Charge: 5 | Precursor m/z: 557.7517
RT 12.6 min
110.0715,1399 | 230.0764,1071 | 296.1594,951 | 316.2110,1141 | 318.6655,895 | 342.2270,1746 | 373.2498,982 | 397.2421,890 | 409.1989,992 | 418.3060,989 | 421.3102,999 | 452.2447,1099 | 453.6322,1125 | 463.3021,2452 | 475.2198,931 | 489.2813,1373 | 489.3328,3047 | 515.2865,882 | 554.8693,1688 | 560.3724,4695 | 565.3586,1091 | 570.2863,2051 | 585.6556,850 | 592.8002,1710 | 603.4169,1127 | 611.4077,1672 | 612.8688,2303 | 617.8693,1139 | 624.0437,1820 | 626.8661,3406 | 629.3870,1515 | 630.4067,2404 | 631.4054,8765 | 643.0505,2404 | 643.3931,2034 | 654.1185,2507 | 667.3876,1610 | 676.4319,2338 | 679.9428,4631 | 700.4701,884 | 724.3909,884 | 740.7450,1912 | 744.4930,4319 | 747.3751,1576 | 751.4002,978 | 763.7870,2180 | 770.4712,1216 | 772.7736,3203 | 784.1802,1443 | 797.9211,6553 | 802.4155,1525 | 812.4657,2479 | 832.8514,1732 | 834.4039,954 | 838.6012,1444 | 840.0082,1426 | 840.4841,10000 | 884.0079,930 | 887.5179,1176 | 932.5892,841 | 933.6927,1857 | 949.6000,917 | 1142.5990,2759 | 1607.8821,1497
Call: (tmtpro)-LAAAILGGVDQIHIK(tmtpro)PGAK(tmtpro) [firm]
Modifications: a TMTpro tag on the N-terminus, a TMTpro tag on K15 and a TMTpro tag on K19 | Elemental formula: C109[13C]21H221N27[15N]6O32 | Theoretical neutral mass: 2783.7207 Da | Precursor mass error: +0.5 ppm | Source protein: rRNA 2'-O-methyltransferase fibrillarin (FBL, P22087) | Taxon: Homo sapiens | Order not shown by the fragments: G7-I12, P16-K19
Fragment ions: imm(H) at 110.07; b1 at 418.31; y7³⁺ at 453.63; b2 at 489.33; y5²⁺ at 554.87; b3 at 560.37; a4 at 603.42; y6²⁺ at 611.41; b4 at 631.41; y13³⁺ at 643.39; y4 at 676.43; y7²⁺ at 679.94; IK(tmtpro)PG internal at 700.47; b5 at 744.49

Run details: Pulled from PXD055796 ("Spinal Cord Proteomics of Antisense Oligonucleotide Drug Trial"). Source species: Homo sapiens. Recorded for this sample: run type: fraction series; material: spinal cord tissue; extract: high-pH reversed-phase peptide fraction; fraction: 54. Proteolysis was carried out with trypsin. Setup: Orbitrap Astral, HCD.